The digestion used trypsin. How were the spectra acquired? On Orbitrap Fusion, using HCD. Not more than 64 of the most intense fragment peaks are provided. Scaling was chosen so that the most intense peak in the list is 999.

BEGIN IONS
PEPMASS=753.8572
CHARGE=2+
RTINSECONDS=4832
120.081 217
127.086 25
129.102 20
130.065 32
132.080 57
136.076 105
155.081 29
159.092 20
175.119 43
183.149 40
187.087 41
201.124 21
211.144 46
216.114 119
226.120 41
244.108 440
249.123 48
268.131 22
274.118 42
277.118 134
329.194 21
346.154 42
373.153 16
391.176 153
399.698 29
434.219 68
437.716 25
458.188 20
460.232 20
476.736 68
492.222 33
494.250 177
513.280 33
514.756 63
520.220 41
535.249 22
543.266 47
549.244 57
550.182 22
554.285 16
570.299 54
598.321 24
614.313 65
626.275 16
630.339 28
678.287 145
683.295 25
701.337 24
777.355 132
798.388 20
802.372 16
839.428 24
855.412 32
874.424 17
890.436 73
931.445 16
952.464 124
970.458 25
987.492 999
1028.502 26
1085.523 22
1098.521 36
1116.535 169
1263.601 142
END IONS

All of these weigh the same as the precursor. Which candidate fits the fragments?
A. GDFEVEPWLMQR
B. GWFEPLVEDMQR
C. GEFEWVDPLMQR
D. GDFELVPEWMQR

Option B. For the b and y ions, the match counts are 2 for A, 13 for B, 2 for C and 2 for D.

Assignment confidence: 0.99
Assigned peaks:
ion	m/z
y8	987.49
b2	244.11
immonium F	120.08
y8²⁺	494.25
y9	1116.54
b3	391.18
y5	678.29
y10	1263.60
internal-FE	277.12
y6	777.36
a2	216.11
y7	890.44
y3	434.22
y4	549.24
internal-FE-CO	249.12
internal-PL	211.14
y1	175.12
b4	520.22
internal-PL-CO	183.15
y9-H2O	1098.52
a4	492.22
y8-NH3	970.46
immonium W	159.09
internal-PLVED	554.29